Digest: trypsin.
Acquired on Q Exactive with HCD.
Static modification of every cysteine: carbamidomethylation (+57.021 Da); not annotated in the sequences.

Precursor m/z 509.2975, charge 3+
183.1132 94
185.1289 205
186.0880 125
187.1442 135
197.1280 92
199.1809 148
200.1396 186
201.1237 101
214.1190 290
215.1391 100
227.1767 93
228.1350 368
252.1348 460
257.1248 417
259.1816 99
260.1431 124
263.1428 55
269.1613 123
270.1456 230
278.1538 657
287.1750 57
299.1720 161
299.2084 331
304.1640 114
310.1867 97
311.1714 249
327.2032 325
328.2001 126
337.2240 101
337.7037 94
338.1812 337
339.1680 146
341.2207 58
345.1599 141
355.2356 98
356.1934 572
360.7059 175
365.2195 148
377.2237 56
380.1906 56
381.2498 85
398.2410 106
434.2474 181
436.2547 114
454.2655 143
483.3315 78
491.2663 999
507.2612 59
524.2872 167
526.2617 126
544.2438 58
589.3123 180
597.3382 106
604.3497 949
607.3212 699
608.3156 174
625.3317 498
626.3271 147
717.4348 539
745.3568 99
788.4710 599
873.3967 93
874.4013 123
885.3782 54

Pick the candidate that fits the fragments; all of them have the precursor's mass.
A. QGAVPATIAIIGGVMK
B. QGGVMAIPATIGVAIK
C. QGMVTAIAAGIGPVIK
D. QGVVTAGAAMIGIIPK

A fits best. Matched b and y ion counts: 12 for A, 1 for B, 1 for C and 1 for D.

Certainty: near certain
Peak labels:
| m/z | ion |
|---|---|
| 185.1289 | int(IA) |
| 186.0880 | b2 |
| 187.1442 | int(TI-CO) |
| 197.1280 | int(VP) |
| 199.1809 | int(II-CO) |
| 214.1190 | int(GGV) |
| 215.1391 | int(TI) |
| 227.1767 | int(II) |
| 228.1350 | int(GAV) |
| 252.1348 | int(PAT-H2O) |
| 257.1248 | b3 |
| 260.1431 | y2-H2O |
| 270.1456 | int(PAT) |
| 278.1538 | y2 |
| 327.2032 | int(IGGV) |
| 328.2001 | a4 |
| 338.1812 | b4-H2O |
| 339.1680 | b4-NH3 |
| 341.2207 | int(IIGG) |
| 345.1599 | int(GGVM) |
| 355.2356 | int(AIIG) |
| 356.1934 | b4 |
| 377.2237 | y3 |
| 434.2474 | y4 |
| 454.2655 | int(PATIA) |
| 491.2663 | y5 |
| 507.2612 | b6-NH3 |
| 524.2872 | b6 |
| 597.3382 | a7 |
| 604.3497 | y6 |
| 607.3212 | b7-H2O |
| 625.3317 | b7 |
| 717.4348 | y7 |
| 788.4710 | y8 |